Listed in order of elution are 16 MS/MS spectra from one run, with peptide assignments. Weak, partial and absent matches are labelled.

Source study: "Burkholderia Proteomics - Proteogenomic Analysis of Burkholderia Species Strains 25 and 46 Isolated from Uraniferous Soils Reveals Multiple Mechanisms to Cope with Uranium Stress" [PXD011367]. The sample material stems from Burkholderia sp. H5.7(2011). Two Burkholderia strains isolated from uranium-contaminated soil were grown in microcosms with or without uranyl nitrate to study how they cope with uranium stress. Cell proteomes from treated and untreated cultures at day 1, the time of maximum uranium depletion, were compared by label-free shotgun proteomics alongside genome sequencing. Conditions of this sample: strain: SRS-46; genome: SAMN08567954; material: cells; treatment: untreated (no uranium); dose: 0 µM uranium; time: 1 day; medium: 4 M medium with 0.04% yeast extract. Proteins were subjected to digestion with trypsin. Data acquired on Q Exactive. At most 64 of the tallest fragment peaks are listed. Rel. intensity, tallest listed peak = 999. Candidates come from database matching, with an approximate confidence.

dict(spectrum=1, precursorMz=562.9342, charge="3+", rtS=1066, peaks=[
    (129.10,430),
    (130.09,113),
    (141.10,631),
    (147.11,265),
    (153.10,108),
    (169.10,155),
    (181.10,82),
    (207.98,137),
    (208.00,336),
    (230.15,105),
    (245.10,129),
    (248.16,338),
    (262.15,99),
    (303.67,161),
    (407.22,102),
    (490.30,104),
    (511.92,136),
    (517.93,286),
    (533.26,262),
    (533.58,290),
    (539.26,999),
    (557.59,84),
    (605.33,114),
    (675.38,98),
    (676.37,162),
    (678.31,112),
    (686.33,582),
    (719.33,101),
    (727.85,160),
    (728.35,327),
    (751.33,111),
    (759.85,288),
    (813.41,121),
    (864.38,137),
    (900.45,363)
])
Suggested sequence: APM[+15.9949]SGNNVSHAN[+0.9840]NKTK (confidence 90%); alternatively APM[+15.9949]SGNNVSHANN[+0.9840]KTK (confidence 5%)
The peaks do not settle the modification site.
Fragment annotation under the best match:
y1 147.11
y2 248.16
y4 490.30
y5 605.33
y6 676.37
y7++ 407.22
y8 900.45
y13++ 686.33
y14++ 759.85
y15+++ 539.26
b2 169.10
y1-H2O 129.10
y1-NH3 130.09
y2-H2O 230.15
y14-CH4SO++ 727.85
a2 141.10
PM[+15.9949] internal 245.10

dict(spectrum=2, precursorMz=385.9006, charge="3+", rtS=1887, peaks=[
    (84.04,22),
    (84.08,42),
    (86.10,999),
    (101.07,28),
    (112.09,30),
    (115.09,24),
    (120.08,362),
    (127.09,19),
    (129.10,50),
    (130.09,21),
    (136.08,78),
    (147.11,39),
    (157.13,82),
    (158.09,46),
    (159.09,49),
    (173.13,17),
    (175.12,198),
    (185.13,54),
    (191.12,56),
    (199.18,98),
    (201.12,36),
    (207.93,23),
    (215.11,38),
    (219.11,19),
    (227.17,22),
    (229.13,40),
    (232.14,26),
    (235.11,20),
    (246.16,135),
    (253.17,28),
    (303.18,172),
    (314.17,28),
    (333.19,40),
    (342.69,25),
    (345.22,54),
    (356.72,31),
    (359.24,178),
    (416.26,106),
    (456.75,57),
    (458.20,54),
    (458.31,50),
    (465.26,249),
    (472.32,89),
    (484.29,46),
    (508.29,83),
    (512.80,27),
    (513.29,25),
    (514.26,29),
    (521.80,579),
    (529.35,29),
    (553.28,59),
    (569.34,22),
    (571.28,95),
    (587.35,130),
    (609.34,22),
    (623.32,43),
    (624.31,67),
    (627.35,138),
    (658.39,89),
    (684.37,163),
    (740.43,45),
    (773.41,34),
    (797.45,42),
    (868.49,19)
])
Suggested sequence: ILRE[+57.0215]DLLAR (confidence 75%); alternatively other (confidence 25%)
Fragment annotation:
y1 175.12
y2 246.16
y3 359.24
y4 472.32
y5 587.35
y6 773.41
y7++ 465.26
y8++ 521.80
b2 227.17
b4 569.34
b5 684.37
b5++ 342.69
b6 797.45
y1-NH3 158.09
y2-NH3 229.13
y7-NH3++ 456.75
y8-H2O++ 512.80
y8-NH3++ 513.29
a2 199.18
LA-CO internal 157.13
LA internal 185.13
RE[+57.0215]D internal 458.20
LRE[+57.0215]D internal 571.28
immonium L/I 86.10
immonium R-NH3 112.09

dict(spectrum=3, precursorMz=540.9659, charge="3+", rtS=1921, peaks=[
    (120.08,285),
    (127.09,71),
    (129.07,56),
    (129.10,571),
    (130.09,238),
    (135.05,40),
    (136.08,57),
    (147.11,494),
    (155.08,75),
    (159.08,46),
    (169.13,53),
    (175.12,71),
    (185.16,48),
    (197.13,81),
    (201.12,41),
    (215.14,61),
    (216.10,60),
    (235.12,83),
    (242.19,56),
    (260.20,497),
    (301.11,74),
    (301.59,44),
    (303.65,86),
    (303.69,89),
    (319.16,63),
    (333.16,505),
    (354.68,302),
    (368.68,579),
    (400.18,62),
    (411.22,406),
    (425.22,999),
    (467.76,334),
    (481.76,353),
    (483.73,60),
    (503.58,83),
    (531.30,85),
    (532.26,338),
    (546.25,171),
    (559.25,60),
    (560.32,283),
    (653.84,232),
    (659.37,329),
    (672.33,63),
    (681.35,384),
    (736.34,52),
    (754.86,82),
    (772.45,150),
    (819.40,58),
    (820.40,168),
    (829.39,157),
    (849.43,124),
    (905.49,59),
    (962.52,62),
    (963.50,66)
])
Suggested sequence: AGADRH[+57.0215]ALIVGGADLK (confidence 45%); alternatively AGAD[+57.0215]RHALIVGGADLK (confidence 25%); alternatively other (confidence 30%)
The peaks do not settle the modification site.
Fragment annotation under the best match:
y1 147.11
y2 260.20
y7 659.37
y8 772.45
b2 129.07
b6++ 333.16
b7 736.34
b7++ 368.68
b8 849.43
b8++ 425.22
b9 962.52
b9++ 481.76
b10++ 531.30
b14++ 681.35
y1-H2O 129.10
y1-NH3 130.09
y2-H2O 242.19
GGAD internal 301.11

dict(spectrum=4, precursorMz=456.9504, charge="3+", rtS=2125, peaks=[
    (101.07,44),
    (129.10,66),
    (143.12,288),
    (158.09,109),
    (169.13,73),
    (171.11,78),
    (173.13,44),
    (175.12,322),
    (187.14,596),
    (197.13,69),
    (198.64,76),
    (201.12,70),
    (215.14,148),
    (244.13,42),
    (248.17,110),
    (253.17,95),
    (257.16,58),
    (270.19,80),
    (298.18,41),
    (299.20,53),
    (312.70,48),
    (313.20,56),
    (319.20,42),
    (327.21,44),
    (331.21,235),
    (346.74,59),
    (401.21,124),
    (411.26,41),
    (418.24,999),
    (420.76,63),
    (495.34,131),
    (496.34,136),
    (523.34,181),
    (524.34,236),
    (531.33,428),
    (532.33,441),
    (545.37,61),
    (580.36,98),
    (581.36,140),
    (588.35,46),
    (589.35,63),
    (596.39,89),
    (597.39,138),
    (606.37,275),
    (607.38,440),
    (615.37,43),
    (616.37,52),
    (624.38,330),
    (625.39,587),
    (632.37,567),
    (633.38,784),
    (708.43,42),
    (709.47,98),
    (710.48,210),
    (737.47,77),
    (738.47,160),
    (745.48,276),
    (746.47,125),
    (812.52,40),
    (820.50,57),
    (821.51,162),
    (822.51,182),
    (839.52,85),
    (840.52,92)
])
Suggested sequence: no reliable match

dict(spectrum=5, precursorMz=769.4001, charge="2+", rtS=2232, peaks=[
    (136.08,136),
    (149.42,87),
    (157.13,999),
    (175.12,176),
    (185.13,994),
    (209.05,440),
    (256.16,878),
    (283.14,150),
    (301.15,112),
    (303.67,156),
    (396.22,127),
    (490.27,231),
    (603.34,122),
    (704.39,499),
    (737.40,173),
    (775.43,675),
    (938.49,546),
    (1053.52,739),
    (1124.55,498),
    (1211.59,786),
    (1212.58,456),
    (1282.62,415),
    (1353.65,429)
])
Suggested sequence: AIAASAEYATLSAE[+14.0157]R (confidence 20%); alternatively AIAASAE[+14.0157]YATLSAER (confidence 15%); alternatively other (confidence 65%)
The peaks do not settle the modification site.
Fragment annotation under the best match:
y1 175.12
y9 1053.52
y10 1124.55
y11 1211.59
y12 1282.62
y13 1353.65
b2 185.13
b3 256.16
y2-NH3 301.15
b5-H2O 396.22
a2 157.13
immonium Y 136.08

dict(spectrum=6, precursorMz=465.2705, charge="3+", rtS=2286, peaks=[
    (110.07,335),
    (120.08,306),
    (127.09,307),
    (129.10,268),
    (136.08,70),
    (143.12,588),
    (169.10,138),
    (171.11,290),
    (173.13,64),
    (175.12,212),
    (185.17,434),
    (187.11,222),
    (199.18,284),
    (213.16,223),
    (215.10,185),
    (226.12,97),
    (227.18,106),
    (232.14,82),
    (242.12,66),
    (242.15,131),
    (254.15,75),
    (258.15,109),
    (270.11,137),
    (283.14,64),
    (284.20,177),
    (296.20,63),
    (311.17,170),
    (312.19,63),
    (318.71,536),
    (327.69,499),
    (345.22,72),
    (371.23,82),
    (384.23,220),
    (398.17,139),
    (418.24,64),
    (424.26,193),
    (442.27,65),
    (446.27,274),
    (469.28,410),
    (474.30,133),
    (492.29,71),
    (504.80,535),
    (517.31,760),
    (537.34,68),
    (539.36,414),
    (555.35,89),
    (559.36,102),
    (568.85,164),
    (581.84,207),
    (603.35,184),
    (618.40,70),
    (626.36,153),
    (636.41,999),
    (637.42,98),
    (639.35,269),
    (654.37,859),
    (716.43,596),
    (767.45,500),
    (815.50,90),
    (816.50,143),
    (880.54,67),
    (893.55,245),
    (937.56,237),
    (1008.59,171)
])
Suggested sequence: [+43.0058]-VDKAGIIHATIGR (confidence 50%); alternatively VDK[+43.0058]AGIIHATIGR (confidence 35%); alternatively other (confidence 15%)
The peaks do not settle the modification site.
Fragment annotation under the best match:
y1 175.12
y2 232.14
y3 345.22
y4 446.27
y5 517.31
y6 654.37
y6++ 327.69
y7 767.45
y7++ 384.23
y8 880.54
y9 937.56
y9++ 469.28
y10 1008.59
y10++ 504.80
y11++ 568.85
y12++ 626.36
AGI internal 242.15
GII internal 284.20
immonium H 110.07

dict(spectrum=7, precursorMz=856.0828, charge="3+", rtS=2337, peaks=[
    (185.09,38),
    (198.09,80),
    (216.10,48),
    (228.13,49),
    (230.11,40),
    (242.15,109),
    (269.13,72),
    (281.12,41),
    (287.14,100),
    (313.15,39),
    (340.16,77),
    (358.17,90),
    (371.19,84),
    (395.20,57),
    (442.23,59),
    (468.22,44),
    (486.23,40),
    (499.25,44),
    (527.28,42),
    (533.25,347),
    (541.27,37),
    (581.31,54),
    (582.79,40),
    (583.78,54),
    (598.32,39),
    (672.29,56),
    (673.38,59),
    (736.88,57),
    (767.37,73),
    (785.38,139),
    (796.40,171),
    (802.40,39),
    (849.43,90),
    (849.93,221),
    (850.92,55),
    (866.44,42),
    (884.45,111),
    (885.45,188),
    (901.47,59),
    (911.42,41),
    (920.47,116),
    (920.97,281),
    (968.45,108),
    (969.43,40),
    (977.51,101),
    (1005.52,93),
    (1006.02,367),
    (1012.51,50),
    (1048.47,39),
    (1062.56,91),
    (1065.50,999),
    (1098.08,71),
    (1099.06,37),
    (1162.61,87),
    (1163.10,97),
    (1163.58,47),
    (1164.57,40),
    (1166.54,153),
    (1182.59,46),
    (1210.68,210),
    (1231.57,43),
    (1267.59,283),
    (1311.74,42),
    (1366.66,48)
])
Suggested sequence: none found

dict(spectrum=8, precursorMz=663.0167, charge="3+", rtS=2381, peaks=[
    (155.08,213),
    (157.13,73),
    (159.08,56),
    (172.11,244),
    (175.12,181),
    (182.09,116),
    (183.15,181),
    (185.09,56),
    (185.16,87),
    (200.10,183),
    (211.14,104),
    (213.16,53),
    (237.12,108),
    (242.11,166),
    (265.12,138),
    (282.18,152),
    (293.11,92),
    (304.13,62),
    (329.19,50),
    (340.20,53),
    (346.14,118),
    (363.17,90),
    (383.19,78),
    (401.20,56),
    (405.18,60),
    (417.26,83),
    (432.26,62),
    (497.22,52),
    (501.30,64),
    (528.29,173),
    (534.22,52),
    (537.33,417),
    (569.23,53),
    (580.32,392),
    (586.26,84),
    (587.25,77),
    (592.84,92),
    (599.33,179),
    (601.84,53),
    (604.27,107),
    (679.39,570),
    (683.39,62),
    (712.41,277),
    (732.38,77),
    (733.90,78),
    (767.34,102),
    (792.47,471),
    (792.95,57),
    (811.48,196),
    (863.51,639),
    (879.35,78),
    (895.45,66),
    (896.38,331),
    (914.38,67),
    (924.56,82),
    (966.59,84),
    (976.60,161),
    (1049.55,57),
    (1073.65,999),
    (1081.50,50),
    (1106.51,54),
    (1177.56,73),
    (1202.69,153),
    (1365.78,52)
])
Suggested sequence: not identified

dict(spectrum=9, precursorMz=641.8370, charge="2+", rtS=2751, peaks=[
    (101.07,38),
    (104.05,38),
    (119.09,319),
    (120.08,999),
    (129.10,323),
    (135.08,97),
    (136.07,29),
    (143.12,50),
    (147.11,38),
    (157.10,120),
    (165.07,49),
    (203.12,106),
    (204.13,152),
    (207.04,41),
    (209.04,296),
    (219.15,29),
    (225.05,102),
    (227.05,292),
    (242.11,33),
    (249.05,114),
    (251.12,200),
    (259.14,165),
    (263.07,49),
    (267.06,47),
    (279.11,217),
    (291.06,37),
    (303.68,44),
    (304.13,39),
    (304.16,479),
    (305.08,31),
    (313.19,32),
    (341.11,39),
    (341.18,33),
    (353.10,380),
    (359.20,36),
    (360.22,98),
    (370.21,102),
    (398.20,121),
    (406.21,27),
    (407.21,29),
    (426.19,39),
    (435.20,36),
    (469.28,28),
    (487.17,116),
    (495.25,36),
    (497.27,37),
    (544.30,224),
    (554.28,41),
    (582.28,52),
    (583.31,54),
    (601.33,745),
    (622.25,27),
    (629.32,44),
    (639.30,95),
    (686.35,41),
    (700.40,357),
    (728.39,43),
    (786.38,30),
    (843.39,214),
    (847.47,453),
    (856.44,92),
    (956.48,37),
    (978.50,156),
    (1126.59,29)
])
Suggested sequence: GVFMFVGPSGVGK isolated at M+1 (confidence 99%)
Fragment annotation:
y1 147.11
y2 204.13
y4 360.22
y6 544.30
y7 601.33
y8 700.40
y9 847.47
y10 978.50
b2 157.10
b3 304.16
b4 435.20
b5 582.28
y7-H2O 583.31
y11-H2O++ 554.28
a2 129.10
a4 407.21
GPS internal 242.11
FM-CO internal 251.12
FM internal 279.11
VGPS internal 341.18
PSGVG internal 398.20
FMF internal 426.19
immonium M 104.05
immonium F 120.08

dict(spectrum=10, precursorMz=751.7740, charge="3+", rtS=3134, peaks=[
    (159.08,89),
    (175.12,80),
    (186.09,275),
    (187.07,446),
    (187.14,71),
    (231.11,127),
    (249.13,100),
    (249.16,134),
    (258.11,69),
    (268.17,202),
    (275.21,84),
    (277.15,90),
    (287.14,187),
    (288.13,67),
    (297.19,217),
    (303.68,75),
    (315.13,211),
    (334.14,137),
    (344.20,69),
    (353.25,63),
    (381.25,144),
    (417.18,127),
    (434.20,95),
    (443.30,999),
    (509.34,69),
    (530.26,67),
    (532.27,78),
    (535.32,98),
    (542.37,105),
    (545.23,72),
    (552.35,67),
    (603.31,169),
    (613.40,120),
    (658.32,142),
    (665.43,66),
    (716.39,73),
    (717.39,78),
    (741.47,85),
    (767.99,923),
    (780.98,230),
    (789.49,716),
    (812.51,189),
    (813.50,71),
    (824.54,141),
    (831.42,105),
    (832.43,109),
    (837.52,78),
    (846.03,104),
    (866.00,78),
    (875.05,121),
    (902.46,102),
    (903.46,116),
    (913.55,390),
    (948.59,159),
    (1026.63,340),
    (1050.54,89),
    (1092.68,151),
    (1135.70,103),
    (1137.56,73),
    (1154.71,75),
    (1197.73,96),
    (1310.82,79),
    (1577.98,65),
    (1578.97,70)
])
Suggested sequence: GAGEFTLPGLLK[+43.0058]ITAQAVPAKK (confidence 90%)
Fragment annotation:
y2 275.21
y4 443.30
y5 542.37
y6 613.40
y7 741.47
y8 812.51
y9 913.55
y10 1026.63
y11 1197.73
y12 1310.82
y15 1577.98
y15++ 789.49
y16++ 846.03
b3 186.09
b4 315.13
y15-NH3++ 780.98
y16-NH3++ 837.52
b6-H2O 545.23
b7-H2O 658.32
a4 287.14
GE-CO internal 159.08
GE internal 187.07
FT-H2O internal 231.11
FT internal 249.13
AGE internal 258.11
LPG internal 268.17
PAK internal 297.19
GEF internal 334.14
LPGL internal 381.25
PGLLK[+43.0058] internal 552.35
y15 iso1 1578.97

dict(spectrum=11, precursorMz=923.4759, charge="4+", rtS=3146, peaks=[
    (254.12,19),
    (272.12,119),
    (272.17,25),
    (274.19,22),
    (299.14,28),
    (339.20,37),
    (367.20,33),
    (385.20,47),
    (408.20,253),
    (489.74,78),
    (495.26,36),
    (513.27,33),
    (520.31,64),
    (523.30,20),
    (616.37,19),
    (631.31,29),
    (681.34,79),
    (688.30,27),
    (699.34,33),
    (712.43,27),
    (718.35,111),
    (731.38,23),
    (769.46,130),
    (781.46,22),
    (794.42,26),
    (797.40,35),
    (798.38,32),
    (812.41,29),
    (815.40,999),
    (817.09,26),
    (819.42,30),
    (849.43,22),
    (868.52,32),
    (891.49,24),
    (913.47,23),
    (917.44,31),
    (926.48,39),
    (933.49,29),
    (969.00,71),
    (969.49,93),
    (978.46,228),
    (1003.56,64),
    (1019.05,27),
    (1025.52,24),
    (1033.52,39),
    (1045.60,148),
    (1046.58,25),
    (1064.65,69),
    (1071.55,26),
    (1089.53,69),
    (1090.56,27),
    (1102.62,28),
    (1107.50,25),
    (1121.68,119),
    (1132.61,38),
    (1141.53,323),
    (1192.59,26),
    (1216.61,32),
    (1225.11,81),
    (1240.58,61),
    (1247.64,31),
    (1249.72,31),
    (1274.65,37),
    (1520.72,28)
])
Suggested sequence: EAALQWINYIEDPKVHAAITNAVYYPSANAEAR isolated at M+2 (confidence 90%)
Fragment annotation:
y6 631.31
y7 718.35
y8 815.40
y8++ 408.20
y9 978.46
y9++ 489.74
y10 1141.53
y11 1240.58
b3 272.12
b4 385.20
b5 513.27
b6 699.34
b8 926.48
b9 1089.53
b18++ 1025.52
b20++ 1132.61
b22++ 1225.11
b22+++ 817.09
b23++ 1274.65
y8-H2O 797.40
y8-NH3 798.38
b3-H2O 254.12
b4-H2O 367.20
b5-H2O 495.26
b6-H2O 681.34
b7-H2O 794.42
b9-H2O 1071.55
b22-NH3++ 1216.61

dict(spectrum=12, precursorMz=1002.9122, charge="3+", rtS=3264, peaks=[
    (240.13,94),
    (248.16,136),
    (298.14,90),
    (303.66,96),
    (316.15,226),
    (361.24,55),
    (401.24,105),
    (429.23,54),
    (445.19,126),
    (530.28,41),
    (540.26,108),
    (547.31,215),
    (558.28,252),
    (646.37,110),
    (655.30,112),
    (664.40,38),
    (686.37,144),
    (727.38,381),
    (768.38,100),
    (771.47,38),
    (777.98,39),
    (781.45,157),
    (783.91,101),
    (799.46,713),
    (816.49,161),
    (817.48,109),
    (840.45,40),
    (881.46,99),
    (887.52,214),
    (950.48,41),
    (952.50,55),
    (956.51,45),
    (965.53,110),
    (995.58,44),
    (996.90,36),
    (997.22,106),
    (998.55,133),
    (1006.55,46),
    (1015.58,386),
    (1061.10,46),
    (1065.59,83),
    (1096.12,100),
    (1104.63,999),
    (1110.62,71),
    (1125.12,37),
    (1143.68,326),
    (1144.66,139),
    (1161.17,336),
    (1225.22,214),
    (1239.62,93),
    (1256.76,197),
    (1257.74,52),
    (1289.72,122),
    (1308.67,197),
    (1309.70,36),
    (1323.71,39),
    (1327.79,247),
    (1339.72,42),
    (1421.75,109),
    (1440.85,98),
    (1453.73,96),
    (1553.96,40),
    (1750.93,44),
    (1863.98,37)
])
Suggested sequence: LGDLEKLP[+15.9949]VDEIDLLALKQAGLVGELTK (confidence 30%); alternatively other (confidence 70%)
Fragment annotation:
y2 248.16
y3 361.24
y5 547.31
y6 646.37
y8 816.49
y9 887.52
y10 1015.58
y11 1143.68
y12 1256.76
y13 1327.79
y13++ 664.40
y15 1553.96
b13 1453.73
b13++ 727.38
b14++ 783.91
b15++ 840.45
b16 1750.93
b20++ 1096.12
y5-NH3 530.28
y8-NH3 799.46
y10-NH3 998.55
y21-H2O++ 1110.62
prec-H2O+++ 996.90
prec-NH3+++ 997.22

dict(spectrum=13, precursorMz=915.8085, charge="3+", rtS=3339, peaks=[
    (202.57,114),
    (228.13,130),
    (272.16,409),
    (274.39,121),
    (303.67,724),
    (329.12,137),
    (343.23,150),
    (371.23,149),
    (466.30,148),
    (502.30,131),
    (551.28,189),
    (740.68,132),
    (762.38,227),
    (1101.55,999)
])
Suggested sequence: TLGVILPC[+57.0215]ALNFGTDAPELMEVQAGK isolated at M+1 (confidence 55%); alternatively other (confidence 45%)
Fragment annotation:
y5 502.30
y7 762.38
y10 1101.55
y10++ 551.28
b3 272.16
b4 371.23
b5-H2O 466.30
a4 343.23
LN internal 228.13
PC[+57.0215]A internal 329.12

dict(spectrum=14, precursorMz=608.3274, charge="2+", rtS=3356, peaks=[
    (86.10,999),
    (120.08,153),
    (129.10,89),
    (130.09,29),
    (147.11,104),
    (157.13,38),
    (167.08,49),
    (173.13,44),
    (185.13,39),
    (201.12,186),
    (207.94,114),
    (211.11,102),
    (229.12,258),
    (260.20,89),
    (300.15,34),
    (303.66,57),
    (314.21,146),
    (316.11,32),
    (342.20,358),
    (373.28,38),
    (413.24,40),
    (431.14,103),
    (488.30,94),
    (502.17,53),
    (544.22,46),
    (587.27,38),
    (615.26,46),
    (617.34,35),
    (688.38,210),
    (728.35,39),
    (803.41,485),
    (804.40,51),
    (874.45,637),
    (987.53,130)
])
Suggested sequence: [+27.9949]-TVLADAEDLLK (confidence 80%); alternatively T[+27.9949]VLADAEDLLK (confidence 5%)
The peaks do not settle the modification site.
Fragment annotation under the best match:
y1 147.11
y2 260.20
y3 373.28
y4 488.30
y5 617.34
y6 688.38
y7 803.41
y8 874.45
y9 987.53
b2 229.12
b3 342.20
b4 413.24
y1-H2O 129.10
y1-NH3 130.09
b2-H2O 211.11
a2 201.12
a3 314.21
LA-CO internal 157.13
LA internal 185.13
LAD internal 300.15
DAE internal 316.11
DAED internal 431.14
immonium L/I 86.10

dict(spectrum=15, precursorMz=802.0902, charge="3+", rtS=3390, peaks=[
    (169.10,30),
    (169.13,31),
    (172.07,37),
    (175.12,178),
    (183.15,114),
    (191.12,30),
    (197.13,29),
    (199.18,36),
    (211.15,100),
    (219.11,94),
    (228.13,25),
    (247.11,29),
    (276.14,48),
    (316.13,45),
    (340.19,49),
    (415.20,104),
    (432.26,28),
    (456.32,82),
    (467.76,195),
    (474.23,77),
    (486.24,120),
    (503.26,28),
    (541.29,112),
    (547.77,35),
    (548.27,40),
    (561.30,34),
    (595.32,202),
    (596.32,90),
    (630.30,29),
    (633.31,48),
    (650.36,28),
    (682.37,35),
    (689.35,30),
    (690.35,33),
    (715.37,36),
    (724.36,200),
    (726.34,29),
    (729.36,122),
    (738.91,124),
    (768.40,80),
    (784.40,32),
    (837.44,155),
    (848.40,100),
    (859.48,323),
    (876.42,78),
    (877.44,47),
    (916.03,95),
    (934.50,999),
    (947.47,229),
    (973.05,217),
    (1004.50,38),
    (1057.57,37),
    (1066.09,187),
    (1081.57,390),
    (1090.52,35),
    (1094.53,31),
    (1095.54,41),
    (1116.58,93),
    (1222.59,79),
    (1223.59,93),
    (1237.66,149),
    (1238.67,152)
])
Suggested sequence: FAPAM[+15.9949]VASGVFAGVFPLEYGLSR isolated at M+2 (confidence 90%); alternatively FAP[+15.9949]AMVASGVFAGVFPLEYGLSR isolated at M+2 (confidence 10%)
The peaks do not settle the modification site.
Fragment annotation under the best match:
y1 175.12
y4 432.26
y5 595.32
y6 724.36
y7 837.44
y8 934.50
y8++ 467.76
y9 1081.57
y9++ 541.29
y11 1237.66
b2 219.11
b6 633.31
b9 848.40
b10 947.47
b11 1094.53
b13 1222.59
b9-CH4SO 784.40
a2 191.12
AP internal 169.10
PL-CO internal 183.15
PL internal 211.15
AGV internal 228.13
FAG internal 276.14
PAM[+15.9949] internal 316.13
PLE internal 340.19
PAM[+15.9949]V internal 415.20
PAM[+15.9949]VA internal 486.24
b11 iso1 1095.54
b13 iso1 1223.59
y11 iso1 1238.67

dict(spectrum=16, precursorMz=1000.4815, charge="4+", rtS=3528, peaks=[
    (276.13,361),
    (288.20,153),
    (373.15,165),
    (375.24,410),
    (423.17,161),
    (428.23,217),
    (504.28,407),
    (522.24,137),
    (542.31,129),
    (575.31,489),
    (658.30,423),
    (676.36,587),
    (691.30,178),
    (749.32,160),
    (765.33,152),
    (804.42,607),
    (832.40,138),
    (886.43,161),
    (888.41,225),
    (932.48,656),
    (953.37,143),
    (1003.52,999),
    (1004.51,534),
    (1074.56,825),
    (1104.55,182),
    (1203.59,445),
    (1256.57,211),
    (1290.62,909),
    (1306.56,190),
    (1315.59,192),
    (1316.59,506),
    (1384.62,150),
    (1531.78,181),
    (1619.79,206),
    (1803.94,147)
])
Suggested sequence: FQM[+15.9949]VNEGMQTQASGAEQITQALSQLSEAAQQTAESLR isolated at M+1 (confidence 65%); alternatively FQM[+15.9949]VNEGMQTQASGAEQITQALSQ[+0.9840]LSEAAQQTAESLR (confidence 10%); alternatively FQMVNEGM[+15.9949]QTQASGAEQITQALSQLSEAAQQTAESLR isolated at M+1 (confidence 5%); alternatively other (confidence 20%)
Fragment annotation under the best match:
y2 288.20
y3 375.24
y4 504.28
y5 575.31
y6 676.36
y7 804.42
y8 932.48
y9 1003.52
y10 1074.56
y11 1203.59
y12 1290.62
y14 1531.78
b2 276.13
b3 423.17
b4 522.24
b6 765.33
b8 953.37